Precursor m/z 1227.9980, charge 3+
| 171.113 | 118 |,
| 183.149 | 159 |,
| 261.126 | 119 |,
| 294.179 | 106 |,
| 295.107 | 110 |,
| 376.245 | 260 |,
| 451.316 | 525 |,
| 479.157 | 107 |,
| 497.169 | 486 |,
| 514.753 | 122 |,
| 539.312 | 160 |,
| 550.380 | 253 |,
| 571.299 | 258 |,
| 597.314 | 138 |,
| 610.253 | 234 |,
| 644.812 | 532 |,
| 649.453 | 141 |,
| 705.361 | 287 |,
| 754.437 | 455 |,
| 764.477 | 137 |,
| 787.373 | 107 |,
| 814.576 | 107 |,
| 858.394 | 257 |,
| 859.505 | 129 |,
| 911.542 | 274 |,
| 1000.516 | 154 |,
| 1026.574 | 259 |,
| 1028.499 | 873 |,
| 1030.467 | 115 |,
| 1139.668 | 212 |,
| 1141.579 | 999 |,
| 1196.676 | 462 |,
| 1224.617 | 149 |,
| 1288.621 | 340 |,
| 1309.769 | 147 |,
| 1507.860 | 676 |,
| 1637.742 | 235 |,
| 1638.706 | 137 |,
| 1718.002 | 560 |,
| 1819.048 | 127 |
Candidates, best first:
1. (itraq8)-AYGM(ox)DGIIM(ox)FSDILTPLPTLGIDFDVVK(itraq8) [high, 99%]
Elemental formula: C155[13C]14H269N35[15N]2O49S2; Calculated monoisotopic mass: 3680.9547 Da; Mass error: +4.8 ppm; Bond coverage: 19 of 27; Protein: Uroporphyrinogen decarboxylase (PTTT1_LOCUS10089, A0A8J9SGW6); Protein's organism: Phaeodactylum tricornutum; Precursor neutral mass: 3680.972 Da
Matched peaks: y1 +K(itraq8) 451.316, y2 +V 550.380, y3 +V 649.453, y4 +D 764.477, y5 +F 911.542, y6 +D 1026.574, y7 +I 1139.668, y8 +G 1196.676, y9 +L 1309.769, y11 +PT 1507.860, y11++ 754.437, y13 +PL 1718.002, y13++ 859.505, y14 +T 1819.048, b1 +(itraq8)-A 376.245, b2 +Y 539.312, b5 +GM(ox)D 858.394, b7 +GI 1028.499, b8 +I 1141.579, b9 +M(ox) 1288.621, b12 +FSD 1637.742, b9-CH4SO 1224.617, int GI 171.113, int IM(ox) 261.126, int M(ox)FSD 497.169

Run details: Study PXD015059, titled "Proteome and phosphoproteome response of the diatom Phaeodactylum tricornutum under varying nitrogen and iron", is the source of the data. This one is from Phaeodactylum tricornutum. Sample details: material: cells. Proteolysis: trypsin. MS used: LTQ Orbitrap Velos.